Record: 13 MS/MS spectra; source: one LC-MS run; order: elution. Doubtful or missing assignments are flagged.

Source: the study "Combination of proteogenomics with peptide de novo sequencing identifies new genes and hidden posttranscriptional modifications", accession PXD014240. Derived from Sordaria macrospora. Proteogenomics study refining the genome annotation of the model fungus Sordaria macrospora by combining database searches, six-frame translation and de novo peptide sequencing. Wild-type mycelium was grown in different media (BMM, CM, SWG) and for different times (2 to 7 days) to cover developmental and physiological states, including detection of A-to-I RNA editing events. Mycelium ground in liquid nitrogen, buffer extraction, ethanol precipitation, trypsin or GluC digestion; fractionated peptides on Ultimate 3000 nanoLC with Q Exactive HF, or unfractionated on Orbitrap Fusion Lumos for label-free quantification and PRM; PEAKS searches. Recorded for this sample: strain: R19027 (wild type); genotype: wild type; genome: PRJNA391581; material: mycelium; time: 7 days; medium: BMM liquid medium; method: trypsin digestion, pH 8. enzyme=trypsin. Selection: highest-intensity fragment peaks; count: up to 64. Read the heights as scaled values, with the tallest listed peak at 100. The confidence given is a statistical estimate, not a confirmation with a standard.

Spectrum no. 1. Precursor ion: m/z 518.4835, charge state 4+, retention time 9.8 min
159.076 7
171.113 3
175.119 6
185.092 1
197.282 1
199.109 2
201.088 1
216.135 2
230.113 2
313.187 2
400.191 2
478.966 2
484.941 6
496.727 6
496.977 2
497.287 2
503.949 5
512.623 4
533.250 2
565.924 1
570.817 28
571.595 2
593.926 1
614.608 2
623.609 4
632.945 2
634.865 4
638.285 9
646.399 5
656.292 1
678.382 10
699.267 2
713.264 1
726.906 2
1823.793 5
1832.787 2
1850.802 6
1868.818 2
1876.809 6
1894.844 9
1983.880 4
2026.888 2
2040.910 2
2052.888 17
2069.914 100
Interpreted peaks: -
Leading candidate: no peptide assigned

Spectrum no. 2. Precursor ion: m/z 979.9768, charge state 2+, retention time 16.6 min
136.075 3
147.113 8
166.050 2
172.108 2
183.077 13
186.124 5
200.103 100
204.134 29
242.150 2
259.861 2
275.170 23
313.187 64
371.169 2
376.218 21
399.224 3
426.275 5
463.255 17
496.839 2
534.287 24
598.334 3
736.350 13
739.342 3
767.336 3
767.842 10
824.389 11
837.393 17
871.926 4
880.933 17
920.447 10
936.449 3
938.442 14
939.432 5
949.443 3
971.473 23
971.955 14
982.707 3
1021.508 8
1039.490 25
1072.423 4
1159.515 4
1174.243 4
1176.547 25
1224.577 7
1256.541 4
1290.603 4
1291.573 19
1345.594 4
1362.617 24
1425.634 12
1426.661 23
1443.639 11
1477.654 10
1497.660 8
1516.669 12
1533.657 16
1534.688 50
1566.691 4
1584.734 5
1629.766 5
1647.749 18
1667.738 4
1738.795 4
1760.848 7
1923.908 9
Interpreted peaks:
m/z 200.103: b2
m/z 313.187: b3
m/z 204.134: y2
m/z 1039.490: y11
m/z 1176.547: y12
m/z 534.287: y6
m/z 1362.617: y14
m/z 275.170: y3
m/z 376.218: y4
m/z 1291.573: y13
m/z 463.255: y5
m/z 837.393: y9
m/z 938.442: y10
m/z 183.077: b2-17
m/z 736.350: y8
m/z 920.447: b9
m/z 147.113: y1
m/z 1021.508: b10
m/z 426.275: b4
m/z 186.124: y2-18
m/z 1345.594: y14-17
m/z 1738.795: b18-17
m/z 1159.515: y12-17
m/z 1667.738: b17-17
m/z 1566.691: b16-17
m/z 767.336: y16^2
m/z 172.108: a2
m/z 242.150: int(QI)
Leading candidate: AQILGNAN[Deamidated]HTTTSDASTAGK - firm
Formula: C79H131N25O33
Backbone bonds with an ion: 16 of 19
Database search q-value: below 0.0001

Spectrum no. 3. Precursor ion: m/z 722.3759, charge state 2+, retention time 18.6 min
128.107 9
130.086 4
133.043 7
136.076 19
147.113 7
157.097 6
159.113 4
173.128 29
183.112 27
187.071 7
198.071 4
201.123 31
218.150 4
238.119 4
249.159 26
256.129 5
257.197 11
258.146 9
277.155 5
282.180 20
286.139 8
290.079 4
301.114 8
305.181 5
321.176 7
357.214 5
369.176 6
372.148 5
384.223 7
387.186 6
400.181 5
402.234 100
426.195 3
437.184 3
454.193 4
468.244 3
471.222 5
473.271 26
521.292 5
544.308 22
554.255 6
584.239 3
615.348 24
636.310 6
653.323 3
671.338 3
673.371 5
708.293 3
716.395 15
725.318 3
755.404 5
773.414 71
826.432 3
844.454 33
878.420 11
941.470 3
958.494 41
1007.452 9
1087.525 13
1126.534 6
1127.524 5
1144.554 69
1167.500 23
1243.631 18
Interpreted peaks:
m/z 402.234: y4
m/z 773.414: y9
m/z 1144.554: y13
m/z 958.494: y11
m/z 844.454: y10
m/z 201.123: b2
m/z 173.128: a2
m/z 183.112: b2-18
m/z 473.271: y5
m/z 615.348: y7
m/z 544.308: y6
m/z 282.180: b3-18
m/z 1243.631: y14
m/z 716.395: y8
m/z 258.146: int(TVG)
m/z 286.139: int(VGE)
m/z 301.114: int(GEN)
m/z 384.223: y4-18
m/z 147.113: y1
m/z 187.071: int(GE)
m/z 387.186: int(TVGE)
m/z 157.097: int(VG)
m/z 305.181: y3
m/z 1127.524: y13-17
m/z 357.214: b4
m/z 400.181: int(VGEN)
m/z 372.148: int(GENA)
m/z 755.404: y9-18
m/z 256.129: int(APS)
m/z 218.150: y2
m/z 130.086: y1-17
m/z 238.119: int(APS-18)
m/z 941.470: y11-17
m/z 671.338: b7
m/z 653.323: b7-18
m/z 468.244: b5-18
Leading candidate: VTVGENAGTAAAPSAK - firm
Formula: C60H102N18O23
Backbone bonds with an ion: 14 of 15
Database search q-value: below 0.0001

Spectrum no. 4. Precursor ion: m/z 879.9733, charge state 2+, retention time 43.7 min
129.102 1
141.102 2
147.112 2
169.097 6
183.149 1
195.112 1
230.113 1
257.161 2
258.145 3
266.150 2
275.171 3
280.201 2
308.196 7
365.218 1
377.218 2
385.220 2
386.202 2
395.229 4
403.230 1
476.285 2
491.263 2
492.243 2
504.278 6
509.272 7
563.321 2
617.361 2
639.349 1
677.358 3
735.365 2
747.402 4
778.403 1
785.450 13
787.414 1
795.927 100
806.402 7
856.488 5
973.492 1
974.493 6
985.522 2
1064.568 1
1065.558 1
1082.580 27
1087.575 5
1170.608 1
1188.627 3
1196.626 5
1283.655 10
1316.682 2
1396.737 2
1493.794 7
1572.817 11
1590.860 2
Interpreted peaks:
m/z 795.927: y15^2
m/z 1082.580: y10
m/z 785.450: y7
m/z 1283.655: y12
m/z 308.196: int(PPI)
m/z 1493.794: y14
m/z 509.272: int(PPISN)
m/z 169.097: b2
m/z 974.493: b10
m/z 504.278: y4
m/z 1196.626: y11
m/z 856.488: y8
m/z 395.229: int(PPIS)
m/z 747.402: y14^2
m/z 275.171: y2
m/z 258.145: y2-17
m/z 677.358: b7
m/z 386.202: y3-17
m/z 617.361: y5
m/z 257.161: y2-18
m/z 141.102: a2
m/z 1396.737: y13
m/z 385.220: y3-18
m/z 147.112: y1
m/z 563.321: b6
m/z 476.285: b5
m/z 1590.860: y15
m/z 266.150: b3
m/z 985.522: y9
m/z 129.102: y1-18
m/z 403.230: y3
m/z 1065.558: y10-17
m/z 787.414: y15-17^2
m/z 1064.568: y10-18
m/z 195.112: int(PP)
m/z 230.113: int(TQ)
m/z 639.349: int(PALTQQ)
Leading candidate: PAPPISNPEAPALTQQK - firm
Formula: C78H127N21O25
Backbone bonds with an ion: 14 of 16
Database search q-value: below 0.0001

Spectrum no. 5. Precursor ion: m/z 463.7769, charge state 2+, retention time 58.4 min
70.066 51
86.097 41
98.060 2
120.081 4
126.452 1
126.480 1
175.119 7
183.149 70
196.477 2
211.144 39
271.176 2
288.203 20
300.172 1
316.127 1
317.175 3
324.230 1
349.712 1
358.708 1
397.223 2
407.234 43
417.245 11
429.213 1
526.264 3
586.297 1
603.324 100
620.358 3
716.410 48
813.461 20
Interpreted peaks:
m/z 603.324: y4
m/z 183.149: a2
m/z 70.066: P immonium
m/z 716.410: y5
m/z 407.234: y6^2
m/z 86.097: L/I immonium
m/z 211.144: b2
m/z 813.461: y6
m/z 288.203: y2
m/z 417.245: y3
m/z 175.119: y1
m/z 526.264: int(PIWE)
m/z 397.223: int(PIW)
m/z 271.176: y2-17
m/z 586.297: y4-17
m/z 300.172: int(IW)
m/z 429.213: int(IWE)
m/z 358.708: y5^2
m/z 316.127: int(WE)
m/z 324.230: b3
Leading candidate: LPIWELR - firm
Formula: C45H71N11O10
Backbone bonds with an ion: 6 of 6
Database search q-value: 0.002

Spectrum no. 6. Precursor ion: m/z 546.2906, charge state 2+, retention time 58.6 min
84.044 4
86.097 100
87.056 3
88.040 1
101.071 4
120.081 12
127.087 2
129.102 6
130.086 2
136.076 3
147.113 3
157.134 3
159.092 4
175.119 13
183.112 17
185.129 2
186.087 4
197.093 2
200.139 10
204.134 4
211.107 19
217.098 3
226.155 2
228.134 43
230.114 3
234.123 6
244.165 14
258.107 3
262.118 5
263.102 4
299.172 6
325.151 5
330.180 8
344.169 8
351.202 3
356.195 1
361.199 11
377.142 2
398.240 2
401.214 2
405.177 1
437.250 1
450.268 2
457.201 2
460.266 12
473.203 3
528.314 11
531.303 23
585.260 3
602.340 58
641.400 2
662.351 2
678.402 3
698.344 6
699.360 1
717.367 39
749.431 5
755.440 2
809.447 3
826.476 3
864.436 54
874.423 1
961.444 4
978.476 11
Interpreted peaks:
m/z 86.097: L/I immonium
m/z 602.340: y5
m/z 864.436: y7
m/z 228.134: b2
m/z 717.367: y6
m/z 531.303: y4
m/z 211.107: b2-17
m/z 175.119: y1
m/z 120.081: F immonium
m/z 460.266: y3
m/z 978.476: y8
m/z 361.199: y2
m/z 200.139: a2
m/z 344.169: y2-17
m/z 234.123: int(NF-28)
m/z 262.118: int(NF)
m/z 961.444: y8-17
m/z 159.092: W immonium
m/z 263.102: int(FD)
m/z 473.203: b4-17
m/z 87.056: N immonium
m/z 258.107: int(DAA)
m/z 405.177: int(FDAA)
m/z 699.360: y6-18
m/z 88.040: D immonium
Leading candidate: LNFDAAVWR - good
Formula: C51H74N14O13
Backbone bonds with an ion: 8 of 8
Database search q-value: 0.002

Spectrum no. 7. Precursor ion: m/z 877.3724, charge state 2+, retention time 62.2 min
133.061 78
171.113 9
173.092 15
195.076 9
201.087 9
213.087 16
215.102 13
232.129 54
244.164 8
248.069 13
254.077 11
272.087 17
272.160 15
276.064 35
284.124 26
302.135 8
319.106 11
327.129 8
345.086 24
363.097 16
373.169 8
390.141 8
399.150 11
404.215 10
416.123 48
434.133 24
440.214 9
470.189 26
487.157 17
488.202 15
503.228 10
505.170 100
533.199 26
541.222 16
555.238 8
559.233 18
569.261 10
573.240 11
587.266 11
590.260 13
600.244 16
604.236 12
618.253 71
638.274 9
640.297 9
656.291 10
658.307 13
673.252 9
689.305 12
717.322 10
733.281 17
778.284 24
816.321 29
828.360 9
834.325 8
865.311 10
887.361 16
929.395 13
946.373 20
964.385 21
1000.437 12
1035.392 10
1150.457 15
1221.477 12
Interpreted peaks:
m/z 505.170: b5
m/z 133.061: y1
m/z 618.253: b6
m/z 232.129: y2
m/z 416.123: b4-18
m/z 276.064: b2
m/z 284.124: int(AET-18)
m/z 345.086: b3-18
m/z 778.284: b7
m/z 434.133: b4
m/z 964.385: b9
m/z 946.373: b9-18
m/z 487.157: b5-18
m/z 363.097: b3
m/z 600.244: b6-18
m/z 173.092: int(TA)
m/z 1150.457: b11
m/z 272.160: int(TAV)
m/z 248.069: a2
m/z 590.260: a6
m/z 215.102: y2-17
m/z 1221.477: b12
m/z 587.266: y6-17
m/z 319.106: int(C[Carbamidomethyl]SA)
m/z 865.311: b8
m/z 404.215: y4
m/z 201.087: int(AE)
m/z 171.113: int(VA)
m/z 302.135: int(AET)
m/z 390.141: int(C[Carbamidomethyl]SAA)
m/z 373.169: int(SVAD)
Leading candidate: DC[Carbamidomethyl]SAAIC[Carbamidomethyl]SVADAETAVN - firm
Formula: C68H112N20O30S2
Backbone bonds with an ion: 13 of 16
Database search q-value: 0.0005

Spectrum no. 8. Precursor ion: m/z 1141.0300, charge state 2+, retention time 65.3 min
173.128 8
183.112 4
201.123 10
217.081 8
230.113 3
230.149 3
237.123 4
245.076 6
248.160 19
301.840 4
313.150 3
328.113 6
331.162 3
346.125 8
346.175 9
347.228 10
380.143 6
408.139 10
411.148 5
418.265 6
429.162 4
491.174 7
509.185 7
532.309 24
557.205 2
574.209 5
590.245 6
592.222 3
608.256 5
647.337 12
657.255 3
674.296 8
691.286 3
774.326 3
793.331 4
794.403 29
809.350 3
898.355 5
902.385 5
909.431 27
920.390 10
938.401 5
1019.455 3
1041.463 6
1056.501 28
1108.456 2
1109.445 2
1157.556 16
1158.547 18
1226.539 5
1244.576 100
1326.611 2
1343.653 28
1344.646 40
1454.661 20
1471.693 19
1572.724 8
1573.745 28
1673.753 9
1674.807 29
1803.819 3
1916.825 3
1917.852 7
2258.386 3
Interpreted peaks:
m/z 1244.576: y11
m/z 1344.646: y12 13C
m/z 794.403: y7
m/z 1343.653: y12
m/z 1056.501: y9
m/z 909.431: y8
m/z 532.309: y5
m/z 1454.661: y13-17
m/z 248.160: y2
m/z 1471.693: y13
m/z 1157.556: y10
m/z 647.337: y6
m/z 920.390: b8-18
m/z 347.228: y3
m/z 201.123: b2
m/z 408.139: int(YN[Deamidated]E)
m/z 346.175: b3-18
m/z 217.081: int(N[Deamidated]E-28)
m/z 173.128: a2
m/z 346.125: int(N[Deamidated]ET)
m/z 509.185: int(TYN[Deamidated]E)
m/z 1917.852: y17
m/z 380.143: int(TYN[Deamidated])
m/z 418.265: y4
m/z 590.245: b5-18
m/z 328.113: int(N[Deamidated]ET-18)
m/z 245.076: int(N[Deamidated]E)
m/z 938.401: b8
m/z 608.256: b5
m/z 183.112: b2-18
m/z 793.331: b7-17
m/z 1019.455: b9-18
m/z 691.286: b6-18
m/z 230.149: y2-18
m/z 331.162: int(TTQ)
m/z 313.150: int(TTQ-18)
m/z 1916.825: b17-18
m/z 230.113: int(TQ)
m/z 1326.611: y12-17
Leading candidate: VTYN[Deamidated]ETTQVSTFDFDNAVTK - tentative; VTYNETTQ[Deamidated]VSTFDFDNAVTK - speculative

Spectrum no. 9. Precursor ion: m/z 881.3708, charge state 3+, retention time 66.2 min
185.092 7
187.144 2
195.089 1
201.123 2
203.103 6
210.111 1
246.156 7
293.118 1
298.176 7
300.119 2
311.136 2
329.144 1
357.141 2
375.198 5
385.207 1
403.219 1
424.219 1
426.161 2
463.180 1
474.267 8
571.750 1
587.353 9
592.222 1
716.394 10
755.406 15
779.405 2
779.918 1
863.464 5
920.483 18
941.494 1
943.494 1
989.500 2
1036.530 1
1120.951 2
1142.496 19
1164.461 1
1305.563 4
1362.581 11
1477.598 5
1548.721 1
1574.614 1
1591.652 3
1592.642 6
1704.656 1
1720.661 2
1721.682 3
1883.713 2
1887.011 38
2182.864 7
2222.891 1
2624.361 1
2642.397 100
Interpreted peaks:
m/z 1142.496: y9
m/z 920.483: y8
m/z 1362.581: y11
m/z 716.394: y6
m/z 587.353: y5
m/z 474.267: y4
m/z 185.092: b2-18
m/z 2182.864: y18
m/z 298.176: b3-18
m/z 246.156: y2
m/z 203.103: b2
m/z 375.198: y3
m/z 863.464: y7
m/z 1477.598: y12
m/z 1305.563: y10
m/z 1591.652: y13
m/z 300.119: int(PSD)
m/z 201.123: int(LS)
m/z 357.141: int(GPSD)
m/z 1574.614: y13-17
m/z 385.207: b4-18
m/z 403.219: b4
m/z 592.222: int(PSDYE)
m/z 329.144: int(SGPS)
m/z 463.180: int(PSDY)
m/z 571.750: y9^2
Leading candidate: TTLSGPSDYENDGYC[Cysteinyl]GFEIVEAR - good
Formula: C111H164N28O43S2
Backbone bonds with an ion: 15 of 22
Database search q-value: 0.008

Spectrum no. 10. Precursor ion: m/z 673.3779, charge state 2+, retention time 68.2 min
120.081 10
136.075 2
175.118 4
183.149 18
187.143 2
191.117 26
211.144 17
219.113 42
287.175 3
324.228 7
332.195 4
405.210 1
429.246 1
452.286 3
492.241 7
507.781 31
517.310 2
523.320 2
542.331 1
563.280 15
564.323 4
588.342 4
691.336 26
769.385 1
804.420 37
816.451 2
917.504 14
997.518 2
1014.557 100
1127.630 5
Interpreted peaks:
m/z 1014.557: y9
m/z 219.113: b2
m/z 804.420: y7
m/z 507.781: y9^2
m/z 191.117: a2
m/z 691.336: y6
m/z 183.149: int(LP-28)
m/z 211.144: int(LP)
m/z 563.280: y5
m/z 917.504: y8
m/z 120.081: F immonium
m/z 324.228: int(LPL)
m/z 492.241: y4
m/z 1127.630: y10
m/z 564.323: y10^2
m/z 332.195: b3
m/z 175.118: y1
m/z 452.286: int(PLLQ)
m/z 523.320: int(PLLQA)
m/z 542.331: b5
m/z 429.246: b4
m/z 405.210: y3
Leading candidate: AFLPLLQASTER - firm
Formula: C61H100N16O18
Backbone bonds with an ion: 9 of 11
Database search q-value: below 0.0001

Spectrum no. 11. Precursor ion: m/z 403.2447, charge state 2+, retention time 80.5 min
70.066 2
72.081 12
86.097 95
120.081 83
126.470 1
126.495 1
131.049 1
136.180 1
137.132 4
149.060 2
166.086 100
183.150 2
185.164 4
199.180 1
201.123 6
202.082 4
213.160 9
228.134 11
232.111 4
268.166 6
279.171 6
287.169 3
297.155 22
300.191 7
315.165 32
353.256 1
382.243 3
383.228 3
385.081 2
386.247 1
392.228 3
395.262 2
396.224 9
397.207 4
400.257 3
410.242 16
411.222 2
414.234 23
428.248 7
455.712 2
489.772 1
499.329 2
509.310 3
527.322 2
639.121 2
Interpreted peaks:
m/z 166.086: y1
m/z 86.097: L/I immonium
m/z 120.081: F immonium
m/z 315.165: b3
m/z 414.234: int(NSIV)
m/z 297.155: b3-18
m/z 410.242: b4-18
m/z 72.081: V immonium
m/z 228.134: b2
m/z 213.160: int(IV)
m/z 428.248: b4
m/z 300.191: int(SIV)
m/z 201.123: int(SI)
m/z 279.171: y2
m/z 202.082: int(NS)
m/z 185.164: int(IV-28)
m/z 400.257: a4
m/z 509.310: b5-18
m/z 287.169: a3
m/z 527.322: b5
m/z 411.222: b4-17
Leading candidate: INSIVIF - good
Formula: C39H64N8O10
Backbone bonds with an ion: 5 of 6
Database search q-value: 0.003

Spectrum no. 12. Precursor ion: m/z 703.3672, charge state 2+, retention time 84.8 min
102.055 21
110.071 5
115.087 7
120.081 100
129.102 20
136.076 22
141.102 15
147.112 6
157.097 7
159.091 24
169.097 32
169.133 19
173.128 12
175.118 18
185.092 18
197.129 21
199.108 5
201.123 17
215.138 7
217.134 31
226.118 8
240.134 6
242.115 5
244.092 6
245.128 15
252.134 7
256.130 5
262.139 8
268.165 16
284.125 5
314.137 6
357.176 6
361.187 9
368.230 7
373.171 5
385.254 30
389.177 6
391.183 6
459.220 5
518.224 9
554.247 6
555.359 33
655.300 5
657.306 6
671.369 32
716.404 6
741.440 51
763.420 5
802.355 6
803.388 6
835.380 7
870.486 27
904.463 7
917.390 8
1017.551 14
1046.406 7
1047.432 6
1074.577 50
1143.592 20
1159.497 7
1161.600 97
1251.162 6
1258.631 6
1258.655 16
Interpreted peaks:
m/z 120.081: F immonium
m/z 1161.600: y10
m/z 741.440: y6
m/z 1074.577: y9
m/z 555.359: y5
m/z 217.134: a2
m/z 385.254: y3
m/z 870.486: y7
m/z 159.091: W immonium
m/z 102.055: E immonium
m/z 1143.592: y10-18
m/z 175.118: y1
m/z 185.092: int(PS)
m/z 1258.655: y11
m/z 268.165: int(GLP)
m/z 245.128: b2
m/z 1017.551: y8
m/z 361.187: a4
m/z 518.224: int(PSGFE)
m/z 368.230: y3-17
m/z 157.097: int(PS-28)
m/z 389.177: b4
m/z 242.115: int(PSG)
Leading candidate: FPSGFEWGLPLR - firm
Formula: C69H96N16O16
Backbone bonds with an ion: 9 of 11
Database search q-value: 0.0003

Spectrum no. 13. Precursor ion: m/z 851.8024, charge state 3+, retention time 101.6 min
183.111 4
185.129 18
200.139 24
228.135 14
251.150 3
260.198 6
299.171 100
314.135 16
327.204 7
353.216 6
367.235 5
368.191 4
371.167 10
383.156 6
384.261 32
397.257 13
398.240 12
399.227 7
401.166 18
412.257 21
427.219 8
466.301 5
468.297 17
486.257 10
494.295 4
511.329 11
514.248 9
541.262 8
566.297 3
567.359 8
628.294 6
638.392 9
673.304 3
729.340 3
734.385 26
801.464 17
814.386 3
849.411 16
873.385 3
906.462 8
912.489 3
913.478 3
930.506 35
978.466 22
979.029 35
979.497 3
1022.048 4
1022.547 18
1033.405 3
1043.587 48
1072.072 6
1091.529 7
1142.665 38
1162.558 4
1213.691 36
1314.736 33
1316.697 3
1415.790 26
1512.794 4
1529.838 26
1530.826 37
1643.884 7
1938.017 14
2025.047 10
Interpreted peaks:
m/z 299.171: b3
m/z 1043.587: y9
m/z 1142.665: y10
m/z 1213.691: y11
m/z 930.506: y8
m/z 1314.736: y12
m/z 384.261: a4
m/z 1529.838: y14
m/z 1415.790: y13
m/z 200.139: int(NI-28)
m/z 412.257: b4
m/z 185.129: b2
m/z 401.166: int(SPTD)
m/z 468.297: y4
m/z 801.464: y7
m/z 314.135: int(PTD)
m/z 1938.017: y18-18
m/z 228.135: int(NI)
m/z 397.257: y3
m/z 398.240: int(ANIV)
m/z 511.329: b5
m/z 2025.047: y19-18
m/z 638.392: y6
m/z 427.219: int(PTDI)
m/z 567.359: y5
m/z 541.262: int(PTDIN)
m/z 327.204: int(NIV)
m/z 260.198: y2
m/z 494.295: b5-17
m/z 1512.794: y14-17
m/z 1022.048: y19^2
m/z 913.478: y8-17
m/z 912.489: y8-18
m/z 251.150: int(HL)
Leading candidate: IANIVSPTDINTTAVIEYAVAHLK - firm
Formula: C115H189N29O36
Backbone bonds with an ion: 17 of 23
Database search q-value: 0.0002